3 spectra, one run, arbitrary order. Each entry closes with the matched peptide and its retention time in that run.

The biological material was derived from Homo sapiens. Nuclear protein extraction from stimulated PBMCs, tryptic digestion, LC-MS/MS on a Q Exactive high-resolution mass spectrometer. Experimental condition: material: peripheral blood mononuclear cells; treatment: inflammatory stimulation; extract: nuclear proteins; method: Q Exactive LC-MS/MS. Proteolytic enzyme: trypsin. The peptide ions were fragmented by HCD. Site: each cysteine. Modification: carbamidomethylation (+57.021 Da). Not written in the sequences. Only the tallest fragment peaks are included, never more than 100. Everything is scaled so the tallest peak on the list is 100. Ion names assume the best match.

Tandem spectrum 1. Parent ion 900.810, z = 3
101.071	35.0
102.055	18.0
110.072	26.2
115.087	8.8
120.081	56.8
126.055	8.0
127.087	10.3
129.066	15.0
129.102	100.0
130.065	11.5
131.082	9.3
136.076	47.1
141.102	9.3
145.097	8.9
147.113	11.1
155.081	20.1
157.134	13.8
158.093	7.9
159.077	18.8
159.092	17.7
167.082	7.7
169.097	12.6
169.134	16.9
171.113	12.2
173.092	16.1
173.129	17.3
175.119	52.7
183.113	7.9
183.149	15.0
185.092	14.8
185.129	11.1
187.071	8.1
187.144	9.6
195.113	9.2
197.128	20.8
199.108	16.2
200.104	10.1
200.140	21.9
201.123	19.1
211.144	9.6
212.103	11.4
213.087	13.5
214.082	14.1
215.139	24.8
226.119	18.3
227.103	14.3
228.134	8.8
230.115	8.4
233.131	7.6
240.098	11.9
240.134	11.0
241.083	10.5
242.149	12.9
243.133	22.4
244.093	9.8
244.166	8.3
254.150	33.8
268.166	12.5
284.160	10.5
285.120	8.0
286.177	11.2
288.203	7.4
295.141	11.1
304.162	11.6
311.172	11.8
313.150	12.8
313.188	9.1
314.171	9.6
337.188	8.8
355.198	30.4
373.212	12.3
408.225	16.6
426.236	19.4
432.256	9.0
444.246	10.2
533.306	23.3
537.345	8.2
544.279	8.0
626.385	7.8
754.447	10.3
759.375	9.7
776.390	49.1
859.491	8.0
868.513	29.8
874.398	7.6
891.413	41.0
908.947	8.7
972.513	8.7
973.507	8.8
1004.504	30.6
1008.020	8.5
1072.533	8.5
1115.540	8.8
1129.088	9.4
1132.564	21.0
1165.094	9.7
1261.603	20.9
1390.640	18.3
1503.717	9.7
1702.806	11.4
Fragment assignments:
y1+: 175.119
y2+: 304.162
y3+: 432.256
y4+: 533.306
y6+: 776.390
y7+: 891.413
y8+: 1004.504
y9+: 1132.564
y10+: 1261.603
y11+: 1390.640
y12+: 1503.717
y14+: 1702.806
y16++: 972.513
y17++: 1008.020
y18++: 1072.533
y19++: 1129.088
b2+: 159.077
b4+: 373.212
b5+: 444.246
y1-NH3+: 158.093
y6-NH3+: 759.375
y7-NH3+: 874.398
y9-NH3+: 1115.540
b3-H2O+: 254.150
b4-H2O+: 355.198
b5-H2O+: 426.236
a2+: 131.082
a3+: 244.166
int. ITA-H2O: 268.166
int. ITA: 286.177
int. IAQ: 313.188
int. ALE: 314.171
immonium Q: 101.071
immonium E: 102.055
Rank 1: ASITALEAKIAQLEEQLDNETKER, probability 99%
Retention time: 207.9 min

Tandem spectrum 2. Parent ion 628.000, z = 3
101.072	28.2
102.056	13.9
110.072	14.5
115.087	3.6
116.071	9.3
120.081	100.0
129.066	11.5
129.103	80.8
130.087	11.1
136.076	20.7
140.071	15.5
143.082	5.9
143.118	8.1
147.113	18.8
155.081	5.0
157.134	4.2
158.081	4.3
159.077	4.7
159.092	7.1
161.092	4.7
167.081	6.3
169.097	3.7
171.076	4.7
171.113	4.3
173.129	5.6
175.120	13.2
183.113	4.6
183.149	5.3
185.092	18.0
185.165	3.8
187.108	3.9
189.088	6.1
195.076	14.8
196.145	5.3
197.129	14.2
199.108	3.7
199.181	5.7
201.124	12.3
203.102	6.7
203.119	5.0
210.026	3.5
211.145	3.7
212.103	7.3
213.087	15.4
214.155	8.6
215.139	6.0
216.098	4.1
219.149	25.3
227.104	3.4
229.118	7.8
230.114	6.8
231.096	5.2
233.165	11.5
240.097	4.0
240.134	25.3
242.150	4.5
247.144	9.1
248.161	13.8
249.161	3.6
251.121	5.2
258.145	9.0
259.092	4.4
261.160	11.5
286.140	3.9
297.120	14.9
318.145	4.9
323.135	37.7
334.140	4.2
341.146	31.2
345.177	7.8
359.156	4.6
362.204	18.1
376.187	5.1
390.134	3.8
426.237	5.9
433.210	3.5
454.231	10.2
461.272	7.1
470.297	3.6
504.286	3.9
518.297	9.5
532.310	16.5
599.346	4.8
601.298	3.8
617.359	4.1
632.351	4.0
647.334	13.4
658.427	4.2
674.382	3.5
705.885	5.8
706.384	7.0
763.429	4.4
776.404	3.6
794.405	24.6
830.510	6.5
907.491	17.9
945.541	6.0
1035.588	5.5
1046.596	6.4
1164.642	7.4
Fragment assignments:
y1+: 147.113
y2+: 248.161
y3+: 362.204
y4+: 461.272
y5+: 532.310
y6+: 647.334
y7+: 794.405
y8+: 907.491
y9+: 1035.588
y9++: 518.297
y11++: 632.351
y12++: 705.885
b2+: 231.096
b3+: 359.156
y1-H2O+: 129.103
y1-NH3+: 130.087
y2-NH3++: 116.071
y3-NH3+: 345.177
y5-NH3++: 258.145
y7-H2O+: 776.404
b2-H2O+: 213.087
b3-H2O+: 341.146
b4-H2O+: 454.231
b5-H2O+: 601.298
a1+: 102.056
a2+: 203.102
int. DAV: 286.140
int. FDA: 334.140
int. FVE: 376.187
int. FDAV: 433.210
int. VEKL: 470.297
immonium Q: 101.072
immonium F: 120.081
y12++ iso1: 706.384
Rank 1: ETQIFVEKLFDAVNTK, probability 90%
Retention time: 181.9 min

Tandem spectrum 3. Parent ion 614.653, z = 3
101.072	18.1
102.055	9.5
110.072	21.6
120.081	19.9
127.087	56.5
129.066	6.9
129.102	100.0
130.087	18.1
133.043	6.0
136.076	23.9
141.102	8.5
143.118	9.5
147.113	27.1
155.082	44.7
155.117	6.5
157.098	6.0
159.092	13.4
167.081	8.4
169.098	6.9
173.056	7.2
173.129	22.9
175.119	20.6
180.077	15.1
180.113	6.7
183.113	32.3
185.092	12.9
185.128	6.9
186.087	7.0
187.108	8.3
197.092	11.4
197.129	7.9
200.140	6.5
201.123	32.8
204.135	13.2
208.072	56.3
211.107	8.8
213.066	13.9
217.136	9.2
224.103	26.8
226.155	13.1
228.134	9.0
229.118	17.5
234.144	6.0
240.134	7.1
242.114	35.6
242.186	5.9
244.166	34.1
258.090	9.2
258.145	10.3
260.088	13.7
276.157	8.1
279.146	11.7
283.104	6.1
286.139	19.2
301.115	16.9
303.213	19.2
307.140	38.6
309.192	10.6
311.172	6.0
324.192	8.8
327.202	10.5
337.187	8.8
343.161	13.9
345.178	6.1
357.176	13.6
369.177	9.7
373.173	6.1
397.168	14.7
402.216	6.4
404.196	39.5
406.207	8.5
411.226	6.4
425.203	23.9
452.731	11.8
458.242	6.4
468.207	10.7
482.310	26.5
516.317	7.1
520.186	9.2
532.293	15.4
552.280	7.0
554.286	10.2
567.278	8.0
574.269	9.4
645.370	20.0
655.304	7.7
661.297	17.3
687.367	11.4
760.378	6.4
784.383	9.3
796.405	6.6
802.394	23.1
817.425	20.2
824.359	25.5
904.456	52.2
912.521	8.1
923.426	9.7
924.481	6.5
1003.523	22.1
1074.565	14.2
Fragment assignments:
y1+: 147.113
y2+: 244.166
y3+: 404.196
y4+: 532.293
y5+: 645.370
y7+: 817.425
y8+: 904.456
y8++: 452.731
y9+: 1003.523
y10+: 1074.565
b2+: 155.082
b3+: 242.114
b7+: 655.304
y1-H2O+: 129.102
y1-NH3+: 130.087
y2-H2O+: 226.155
b3-H2O+: 224.103
b4-H2O+: 337.187
a2+: 127.087
int. AVS-H2O: 240.134
int. AVS: 258.145
int. SGD: 260.088
int. GDL: 286.139
int. QGD: 301.115
int. GDLA: 357.176
int. SGDI: 373.173
int. IKC: 402.216
immonium Q: 101.072
immonium C(cam): 133.043
Rank 1: GPSLQGDLAVSGDIKCPK, probability 99%
Retention time: 73.4 min